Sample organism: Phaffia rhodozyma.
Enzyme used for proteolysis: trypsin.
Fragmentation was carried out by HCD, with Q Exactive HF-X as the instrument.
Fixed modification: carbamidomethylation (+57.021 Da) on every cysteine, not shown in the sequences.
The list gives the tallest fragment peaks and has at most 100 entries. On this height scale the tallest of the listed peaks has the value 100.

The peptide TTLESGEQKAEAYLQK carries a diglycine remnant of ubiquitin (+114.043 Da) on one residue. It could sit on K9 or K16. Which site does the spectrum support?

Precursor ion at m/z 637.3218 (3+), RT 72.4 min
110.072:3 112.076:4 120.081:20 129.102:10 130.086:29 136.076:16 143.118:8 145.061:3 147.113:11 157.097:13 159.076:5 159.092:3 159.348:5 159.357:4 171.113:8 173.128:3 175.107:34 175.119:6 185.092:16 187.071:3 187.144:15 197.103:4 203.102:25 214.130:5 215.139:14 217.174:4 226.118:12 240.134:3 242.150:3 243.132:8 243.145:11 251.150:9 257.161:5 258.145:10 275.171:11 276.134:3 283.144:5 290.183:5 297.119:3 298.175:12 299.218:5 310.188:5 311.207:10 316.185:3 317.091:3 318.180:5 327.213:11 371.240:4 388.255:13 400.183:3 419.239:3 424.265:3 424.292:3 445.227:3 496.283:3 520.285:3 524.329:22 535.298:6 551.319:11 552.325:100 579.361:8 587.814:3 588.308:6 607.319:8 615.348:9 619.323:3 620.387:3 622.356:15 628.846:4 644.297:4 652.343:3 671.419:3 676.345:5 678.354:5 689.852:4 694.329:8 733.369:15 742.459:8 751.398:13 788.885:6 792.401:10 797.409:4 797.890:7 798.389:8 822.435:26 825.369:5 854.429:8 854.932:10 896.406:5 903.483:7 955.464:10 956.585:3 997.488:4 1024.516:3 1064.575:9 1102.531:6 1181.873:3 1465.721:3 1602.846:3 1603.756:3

The modification is located at K9, i.e. TTLESGEQK[+114.0429]AEAYLQK. ion(s): y5 at 622.356, y6 at 751.398 and y7 at 822.435 | fits: K9 | does not fit: K16.

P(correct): 99%
Annotation: y1-H2O 129.102, y1-NH3 130.086, immonium Y 136.076, y1 147.113, a2 175.107, b2-H2O 185.092, b2 203.102, y2-H2O 257.161, y2-NH3 258.145, y2 275.171, b3-H2O 298.175, b3 316.185, y3 388.255, b4 445.227, y4 551.319, y9-H2O(2+) 587.814, y9-NH3(2+) 588.308, y5 622.356, y11(2+) 689.852, y12(2+) 733.369, y6 751.398, y13-H2O(2+) 788.885, y13(2+) 797.890, y13(2+)+i 798.389, y7 822.435, y14(2+) 854.429, y14(2+)+i 854.932, y8 1064.575, y12 1465.721